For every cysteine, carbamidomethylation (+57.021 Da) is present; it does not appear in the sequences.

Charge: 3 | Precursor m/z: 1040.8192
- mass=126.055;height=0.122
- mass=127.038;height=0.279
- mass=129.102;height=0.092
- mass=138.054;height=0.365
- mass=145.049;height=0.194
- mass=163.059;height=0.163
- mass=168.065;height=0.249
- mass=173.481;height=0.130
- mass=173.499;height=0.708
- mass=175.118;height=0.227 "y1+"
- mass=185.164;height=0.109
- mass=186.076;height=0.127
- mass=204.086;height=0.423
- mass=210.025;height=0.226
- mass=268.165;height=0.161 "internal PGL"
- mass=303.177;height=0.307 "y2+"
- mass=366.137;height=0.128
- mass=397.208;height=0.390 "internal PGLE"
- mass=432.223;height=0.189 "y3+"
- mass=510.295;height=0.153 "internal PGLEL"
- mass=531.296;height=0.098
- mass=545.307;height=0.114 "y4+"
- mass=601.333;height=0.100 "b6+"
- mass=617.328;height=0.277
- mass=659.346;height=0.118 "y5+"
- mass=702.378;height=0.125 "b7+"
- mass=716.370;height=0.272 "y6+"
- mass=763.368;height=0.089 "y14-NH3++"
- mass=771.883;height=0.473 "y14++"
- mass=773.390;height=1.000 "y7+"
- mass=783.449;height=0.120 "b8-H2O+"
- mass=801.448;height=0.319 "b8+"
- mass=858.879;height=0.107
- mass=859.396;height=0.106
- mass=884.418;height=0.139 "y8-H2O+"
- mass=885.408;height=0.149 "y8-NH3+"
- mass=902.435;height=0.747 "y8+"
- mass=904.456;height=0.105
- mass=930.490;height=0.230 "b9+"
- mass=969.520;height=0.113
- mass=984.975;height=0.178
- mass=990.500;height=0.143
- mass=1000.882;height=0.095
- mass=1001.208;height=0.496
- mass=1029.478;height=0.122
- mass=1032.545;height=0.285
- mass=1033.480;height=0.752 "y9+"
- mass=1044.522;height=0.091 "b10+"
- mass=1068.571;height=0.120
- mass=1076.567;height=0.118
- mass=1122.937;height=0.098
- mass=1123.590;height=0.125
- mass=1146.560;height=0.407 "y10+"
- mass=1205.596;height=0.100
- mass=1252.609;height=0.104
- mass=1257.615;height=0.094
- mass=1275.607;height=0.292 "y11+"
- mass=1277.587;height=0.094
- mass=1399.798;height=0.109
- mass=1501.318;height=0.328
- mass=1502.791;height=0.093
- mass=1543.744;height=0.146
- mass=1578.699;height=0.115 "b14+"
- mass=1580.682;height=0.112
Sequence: KSVSQATVENCMENPGLELMEGGNLEQR
ID confidence: 0.99
PTMs: only the fixed ones; Elemental formula: C126H210N38O48S3; Calculated mass: 3119.4322 Da; Error: +1.1 ppm; Explained intensity: 50%; Backbone bonds with an ion: 17 of 27; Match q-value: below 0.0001; Source protein: Sodium/nucleoside cotransporter 2 (Slc28a2, O88627); Residues: 8-35; Taxon: Mus musculus; Residues the ladder does not order: K1-A6, C11-N14, P15-L17

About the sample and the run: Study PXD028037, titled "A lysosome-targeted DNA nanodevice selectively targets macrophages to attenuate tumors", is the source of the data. The sample derives from Mus musculus. The proteins had been digested by trypsin. Tandem mass spectra were obtained on Orbitrap Fusion Lumos by means of HCD fragmentation.